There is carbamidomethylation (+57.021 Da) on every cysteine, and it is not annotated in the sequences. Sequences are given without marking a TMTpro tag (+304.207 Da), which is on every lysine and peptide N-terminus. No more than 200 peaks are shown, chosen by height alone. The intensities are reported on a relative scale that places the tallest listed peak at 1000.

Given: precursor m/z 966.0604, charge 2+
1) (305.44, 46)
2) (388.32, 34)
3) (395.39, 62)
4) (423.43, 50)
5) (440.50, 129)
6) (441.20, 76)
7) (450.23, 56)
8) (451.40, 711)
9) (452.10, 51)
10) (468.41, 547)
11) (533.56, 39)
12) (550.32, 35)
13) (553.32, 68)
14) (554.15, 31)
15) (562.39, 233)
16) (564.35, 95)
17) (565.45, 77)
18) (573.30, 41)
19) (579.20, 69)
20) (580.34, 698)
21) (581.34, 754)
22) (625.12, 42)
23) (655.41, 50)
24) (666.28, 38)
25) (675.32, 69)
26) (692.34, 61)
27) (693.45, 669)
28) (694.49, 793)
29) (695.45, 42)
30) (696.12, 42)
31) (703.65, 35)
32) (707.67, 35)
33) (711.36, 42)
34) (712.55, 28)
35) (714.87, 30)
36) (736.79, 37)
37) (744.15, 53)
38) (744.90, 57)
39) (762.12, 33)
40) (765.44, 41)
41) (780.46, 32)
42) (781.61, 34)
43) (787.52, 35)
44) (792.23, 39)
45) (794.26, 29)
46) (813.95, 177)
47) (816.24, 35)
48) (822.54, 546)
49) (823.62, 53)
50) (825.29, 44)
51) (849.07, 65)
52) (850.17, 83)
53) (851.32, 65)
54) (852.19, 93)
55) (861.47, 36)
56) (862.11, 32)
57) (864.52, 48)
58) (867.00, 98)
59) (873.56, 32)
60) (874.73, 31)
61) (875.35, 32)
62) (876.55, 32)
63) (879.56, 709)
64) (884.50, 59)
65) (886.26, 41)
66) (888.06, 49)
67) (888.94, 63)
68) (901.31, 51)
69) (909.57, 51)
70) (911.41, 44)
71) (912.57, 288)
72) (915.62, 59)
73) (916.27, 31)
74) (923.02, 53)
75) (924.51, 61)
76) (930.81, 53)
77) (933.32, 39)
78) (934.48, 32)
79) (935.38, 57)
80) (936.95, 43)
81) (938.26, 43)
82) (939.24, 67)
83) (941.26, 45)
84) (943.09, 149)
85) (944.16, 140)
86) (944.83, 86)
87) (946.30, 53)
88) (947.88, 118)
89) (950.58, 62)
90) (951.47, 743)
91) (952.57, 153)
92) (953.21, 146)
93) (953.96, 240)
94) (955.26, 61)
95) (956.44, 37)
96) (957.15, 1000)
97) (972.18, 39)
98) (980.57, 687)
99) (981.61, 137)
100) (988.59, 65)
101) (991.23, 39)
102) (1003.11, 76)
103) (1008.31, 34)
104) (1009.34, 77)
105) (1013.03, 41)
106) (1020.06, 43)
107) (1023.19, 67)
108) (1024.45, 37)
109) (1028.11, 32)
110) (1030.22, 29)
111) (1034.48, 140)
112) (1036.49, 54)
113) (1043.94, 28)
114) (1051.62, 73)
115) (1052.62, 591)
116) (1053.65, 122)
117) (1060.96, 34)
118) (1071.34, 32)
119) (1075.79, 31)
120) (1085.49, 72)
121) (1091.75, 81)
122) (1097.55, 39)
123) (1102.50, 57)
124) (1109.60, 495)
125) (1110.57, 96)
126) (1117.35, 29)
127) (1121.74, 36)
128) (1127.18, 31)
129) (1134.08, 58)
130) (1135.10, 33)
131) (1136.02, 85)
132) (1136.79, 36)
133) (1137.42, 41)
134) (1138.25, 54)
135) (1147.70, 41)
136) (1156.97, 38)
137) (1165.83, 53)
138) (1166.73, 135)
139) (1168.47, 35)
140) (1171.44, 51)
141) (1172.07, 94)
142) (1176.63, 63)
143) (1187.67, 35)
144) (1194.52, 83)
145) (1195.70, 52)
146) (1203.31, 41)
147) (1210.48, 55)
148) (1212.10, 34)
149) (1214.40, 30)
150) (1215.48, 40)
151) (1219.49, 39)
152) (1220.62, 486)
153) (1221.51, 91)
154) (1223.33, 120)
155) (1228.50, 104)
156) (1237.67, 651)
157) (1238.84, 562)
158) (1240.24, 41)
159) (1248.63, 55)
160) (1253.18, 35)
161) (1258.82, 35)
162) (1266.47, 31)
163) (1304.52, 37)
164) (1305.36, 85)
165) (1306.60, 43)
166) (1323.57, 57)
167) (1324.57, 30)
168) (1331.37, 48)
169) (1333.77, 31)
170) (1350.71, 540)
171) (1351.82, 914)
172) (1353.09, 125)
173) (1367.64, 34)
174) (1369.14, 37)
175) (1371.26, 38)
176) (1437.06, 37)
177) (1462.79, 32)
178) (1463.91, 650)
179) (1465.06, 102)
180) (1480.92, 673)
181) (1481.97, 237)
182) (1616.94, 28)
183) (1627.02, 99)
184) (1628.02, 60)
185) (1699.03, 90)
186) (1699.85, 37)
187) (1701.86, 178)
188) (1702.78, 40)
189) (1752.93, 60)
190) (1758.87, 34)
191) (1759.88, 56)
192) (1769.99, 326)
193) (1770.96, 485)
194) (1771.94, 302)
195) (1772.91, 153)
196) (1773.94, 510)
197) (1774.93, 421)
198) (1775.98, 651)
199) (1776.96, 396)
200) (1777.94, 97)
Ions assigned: y1 (451.40) | y2 (580.34) | y3 (693.45) | y4 (879.56) | y5 (980.57) | y6 (1109.60) | y7 (1237.67) | y8 (1350.71) | y9 (1463.91) | b1 (468.41) | b2 (581.34) | b3 (694.49) | b4 (822.54) | b5 (951.47) | b6 (1052.62) | b8 (1351.82) | b9 (1480.92) | y2-18 (562.39) | b2-17 (564.35) | b9-18 (1462.79) | a2 (553.32) | prec-18^2 (957.15) | b3 iso1 (695.45) | b4 iso1 (823.62) | b5 iso1 (952.57) | y5 iso1 (981.61) | b6 iso1 (1053.65) | y6 iso1 (1110.57) | y7 iso1 (1238.84) | y9 iso1 (1465.06) | b9 iso1 (1481.97)
Proposed peptide: YLLQETWLEK (firm, 99%)
Modifications: only the fixed ones
Elemental formula: C79[13C]14H145N15[15N]4O24
Error: +0.1 ppm
Backbone bonds with an ion: 9 of 9
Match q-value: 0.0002
Protein's organism: Homo sapiens
Residues whose order the peaks leave open: none

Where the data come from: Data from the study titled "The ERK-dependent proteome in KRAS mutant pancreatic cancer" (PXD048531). The origin of the sample is Homo sapiens. Sample conditions: material: cultured cells; health: pancreatic ductal adenocarcinoma (KRAS mutant); extract: total peptides (global proteome); multiplexed conditions: SCH772984 1 uM vs vehicle (DMSO), 1 h and 24 h; fraction: 16. Protease used: trypsin. Recorded with CID fragmentation (instrument: Orbitrap Fusion Lumos). Fragment m/z values are accurate only to about 0.5.